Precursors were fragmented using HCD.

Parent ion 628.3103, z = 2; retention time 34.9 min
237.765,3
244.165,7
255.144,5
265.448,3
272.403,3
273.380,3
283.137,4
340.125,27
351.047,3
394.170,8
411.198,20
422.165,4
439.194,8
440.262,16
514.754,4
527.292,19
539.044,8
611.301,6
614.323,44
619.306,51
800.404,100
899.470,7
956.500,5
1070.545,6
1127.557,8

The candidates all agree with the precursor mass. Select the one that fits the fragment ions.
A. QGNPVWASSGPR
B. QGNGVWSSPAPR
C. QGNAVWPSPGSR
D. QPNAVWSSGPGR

B.

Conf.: good
Fragment annotation:
ion	m/z
y2-17	255.144
b4-17	340.125
b5-17	439.194
y4	440.262
y5	527.292
y6	614.323
precursor-18(2+)	619.306
y7	800.404
y8	899.470
y9	956.500
y10	1070.545
y11	1127.557